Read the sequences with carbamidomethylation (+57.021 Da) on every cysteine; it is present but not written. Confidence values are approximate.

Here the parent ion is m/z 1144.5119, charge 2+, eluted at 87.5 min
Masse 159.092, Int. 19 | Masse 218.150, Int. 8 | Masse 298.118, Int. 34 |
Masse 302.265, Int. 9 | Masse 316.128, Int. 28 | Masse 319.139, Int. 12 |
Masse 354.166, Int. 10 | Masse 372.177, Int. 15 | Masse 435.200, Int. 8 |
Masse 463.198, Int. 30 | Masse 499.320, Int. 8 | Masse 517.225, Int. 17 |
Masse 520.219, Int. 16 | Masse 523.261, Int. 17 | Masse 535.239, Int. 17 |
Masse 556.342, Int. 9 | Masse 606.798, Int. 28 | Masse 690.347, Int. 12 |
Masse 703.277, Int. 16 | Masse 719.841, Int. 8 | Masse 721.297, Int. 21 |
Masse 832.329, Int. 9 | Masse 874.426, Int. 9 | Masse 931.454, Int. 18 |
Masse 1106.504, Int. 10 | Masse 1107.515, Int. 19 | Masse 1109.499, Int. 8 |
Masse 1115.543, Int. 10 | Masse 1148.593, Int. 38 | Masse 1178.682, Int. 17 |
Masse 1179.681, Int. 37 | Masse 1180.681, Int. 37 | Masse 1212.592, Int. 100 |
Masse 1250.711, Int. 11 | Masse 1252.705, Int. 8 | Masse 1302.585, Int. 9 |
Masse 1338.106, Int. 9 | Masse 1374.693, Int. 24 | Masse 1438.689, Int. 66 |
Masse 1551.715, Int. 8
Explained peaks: 218.150 y2+ +AK, 690.347 y6+, 874.426 y8+ +PS, 931.454 y9+ +G, 1115.543 y11+ +PS, 1212.592 y12+ +P, 606.798 y12++, 1438.689 y14+ +PE, 719.841 y14++, 316.128 b2+ +(ac)-SW, 463.198 b3+ +F, 520.219 b4+ +G, 721.297 b6+ +NS, 1148.593 y12-CH4SO+, 1374.693 y14-CH4SO+, 298.118 b2-H2O+, 703.277 b6-H2O+, 832.329 b7-H2O+, 435.200 a3+, 319.139 internal FGN, 159.092 W immonium
Call: (ac)-SWFGNSEPEPPSGPSPM(ox)DLAK (prob. 0.99)
Chemical formula: C101H146N24O35S; Monoisotopic mass: 2287.0103 Da; Mass error: -0.5 ppm; Share of listed intensity explained: 65%; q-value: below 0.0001; Neutral mass: 2287.009 Da

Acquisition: Sample origin: Ectocarpus siliculosus. Sample conditions: strain: Ec32; material: histones from isolated nuclei; extract: acid-extracted histones, SDS-PAGE gel band, protease digest. Enzyme: trypsin. Instrument: Q Exactive HF-X, HCD.